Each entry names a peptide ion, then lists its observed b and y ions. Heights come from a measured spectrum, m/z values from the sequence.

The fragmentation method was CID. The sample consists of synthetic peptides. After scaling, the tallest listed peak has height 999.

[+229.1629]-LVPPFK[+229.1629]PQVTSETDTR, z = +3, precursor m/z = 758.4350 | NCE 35
[
276.167 <490> <y2>
343.254 <272> <b1>
442.323 <509> <b2>
492.241 <36> <y4>
570.881 <218> <b6²⁺>
683.437 <54> <b8²⁺>
708.316 <36> <y6>
732.971 <91> <b9²⁺>
745.904 <18> <y11²⁺>
783.497 <54> <b5>
809.364 <36> <y7>
867.965 <73> <y13²⁺>
891.532 <127> <b12²⁺>
908.432 <36> <y8>
916.491 <454> <y14²⁺>
966.025 <73> <y15²⁺>
999.569 <999> <b14²⁺>
1050.093 <18> <b15²⁺>
1133.543 <164> <y10>
1140.755 <36> <b6>
]

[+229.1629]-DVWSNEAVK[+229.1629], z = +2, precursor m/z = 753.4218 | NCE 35
[
345.197 <749> <b1>
376.276 <689> <y1>
444.266 <589> <b2>
475.344 <300> <y2>
546.381 <619> <y3>
630.345 <470> <b3>
675.424 <260> <y4>
717.377 <250> <b4>
789.467 <310> <y5>
831.420 <200> <b5>
876.499 <819> <y6>
960.462 <639> <b6>
1031.500 <529> <b7>
1062.578 <999> <y7>
1130.568 <649> <b8>
1161.646 <460> <y8>
]

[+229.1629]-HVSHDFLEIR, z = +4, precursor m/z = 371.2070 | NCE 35
[
175.119 <40> <y1>
184.118 <30> <b1²⁺>
233.652 <10> <b2²⁺>
265.668 <80> <y4²⁺>
269.143 <190> <b5³⁺>
288.203 <290> <y2>
318.166 <350> <b6³⁺>
339.203 <60> <y5²⁺>
345.698 <50> <b4²⁺>
355.861 <90> <b7³⁺>
396.716 <10> <y6²⁺>
398.875 <200> <b8³⁺>
403.211 <669> <b5²⁺>
417.246 <569> <y3>
465.246 <10> <y7²⁺>
466.298 <20> <b2>
476.746 <999> <b6²⁺>
508.762 <50> <y8²⁺>
530.330 <310> <y4>
533.288 <150> <b7²⁺>
553.330 <20> <b3>
558.296 <30> <y9²⁺>
597.809 <40> <b8²⁺>
677.398 <20> <y5>
]

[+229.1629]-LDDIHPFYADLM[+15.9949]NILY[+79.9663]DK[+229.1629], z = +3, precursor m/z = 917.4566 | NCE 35
[
343.254 <30> <b1>
376.276 <360> <y1>
412.229 <50> <b5²⁺>
424.212 <30> <y4²⁺>
458.281 <70> <b2>
460.756 <30> <b6²⁺>
480.754 <20> <y5²⁺>
491.303 <110> <y2>
534.290 <120> <b7²⁺>
573.308 <380> <b3>
611.293 <40> <y7²⁺>
615.821 <160> <b8²⁺>
651.340 <190> <b9²⁺>
667.835 <50> <y8²⁺>
686.392 <150> <b4>
708.854 <599> <b10²⁺>
725.349 <30> <y9²⁺>
734.332 <380> <y3>
760.867 <80> <y10²⁺>
765.396 <250> <b11²⁺>
823.451 <539> <b5>
838.913 <480> <b12²⁺>
842.399 <150> <y11²⁺>
847.416 <869> <y4>
895.935 <749> <b13²⁺>
920.504 <50> <b6>
952.477 <999> <b14²⁺>
960.500 <190> <y5>
964.459 <320> <y13²⁺>
1009.019 <360> <b15²⁺>
1032.989 <40> <y14²⁺>
1067.572 <100> <b7>
1074.543 <280> <y6>
1089.531 <290> <y15²⁺>
1130.534 <210> <b16²⁺>
1147.044 <60> <y16²⁺>
1188.047 <130> <b17²⁺>
1204.558 <70> <y17²⁺>
1221.579 <160> <y7>
1230.636 <70> <b8>
1301.673 <70> <b9>
1334.663 <120> <y8>
1416.700 <60> <b10>
1449.690 <60> <y9>
1520.727 <60> <y10>
1529.784 <30> <b11>
1676.819 <40> <b12>
1683.790 <20> <y11>
]

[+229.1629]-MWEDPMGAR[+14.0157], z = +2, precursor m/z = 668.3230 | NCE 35
[
361.211 <40> <b1>
545.286 <999> <y5>
547.290 <110> <b2>
660.313 <40> <y6>
676.333 <30> <b3>
789.356 <10> <y7>
791.360 <959> <b4>
975.435 <30> <y8>
1019.453 <10> <b6>
1076.474 <10> <b7>
1147.511 <30> <b8>
]

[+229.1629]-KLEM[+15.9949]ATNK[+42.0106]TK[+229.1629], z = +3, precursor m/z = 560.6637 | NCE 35
[
324.218 <60> <y3²⁺>
374.217 <50> <b4²⁺>
376.276 <450> <y1>
381.240 <110> <y4²⁺>
409.736 <120> <b5²⁺>
431.763 <80> <y5²⁺>
460.260 <270> <b6²⁺>
467.282 <50> <y6²⁺>
471.349 <60> <b2>
477.323 <719> <y2>
517.281 <260> <b7²⁺>
540.800 <110> <y7²⁺>
600.392 <70> <b3>
602.334 <999> <b8²⁺>
605.321 <20> <y8²⁺>
647.429 <200> <y3>
652.858 <380> <b9²⁺>
747.427 <70> <b4>
761.472 <170> <y4>
818.464 <80> <b5>
862.520 <30> <y5>
919.512 <70> <b6>
1033.555 <20> <b7>
]

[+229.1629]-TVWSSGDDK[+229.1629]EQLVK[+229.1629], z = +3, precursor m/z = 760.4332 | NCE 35
[
331.218 <69> <b1>
376.276 <379> <y1>
430.286 <138> <b2>
475.344 <138> <y2>
588.428 <138> <y3>
601.897 <689> <y6²⁺>
616.366 <69> <b3>
659.411 <448> <y7²⁺>
703.398 <138> <b4>
716.487 <207> <y4>
717.885 <999> <b9²⁺>
745.435 <138> <y9²⁺>
782.406 <172> <b10²⁺>
788.951 <103> <y10²⁺>
790.430 <69> <b5>
832.467 <241> <y11²⁺>
845.529 <69> <y5>
846.436 <172> <b11²⁺>
847.451 <69> <b6>
902.978 <172> <b12²⁺>
925.507 <379> <y12²⁺>
952.512 <241> <b13²⁺>
962.478 <310> <b7>
975.041 <241> <y13²⁺>
1077.505 <344> <b8>
]

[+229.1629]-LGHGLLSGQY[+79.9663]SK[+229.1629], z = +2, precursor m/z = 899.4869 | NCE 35
[
343.254 <160> <b1>
376.276 <390> <y1>
400.276 <190> <b2>
463.308 <90> <y2>
489.728 <40> <y6²⁺>
537.335 <240> <b3>
546.270 <30> <y7²⁺>
546.822 <30> <b9²⁺>
594.356 <140> <b4>
631.323 <20> <y9²⁺>
668.337 <20> <b10²⁺>
699.853 <160> <y10²⁺>
706.337 <90> <y3>
707.440 <380> <b5>
711.853 <60> <b11²⁺>
728.363 <280> <y11²⁺>
820.524 <999> <b6>
834.396 <90> <y4>
891.417 <609> <y5>
907.556 <20> <b7>
964.578 <80> <b8>
978.450 <430> <y6>
1091.534 <230> <y7>
1092.636 <190> <b9>
1204.618 <50> <y8>
1261.639 <240> <y9>
1335.666 <30> <b10>
1398.698 <60> <y10>
1422.698 <160> <b11>
1455.719 <110> <y11>
]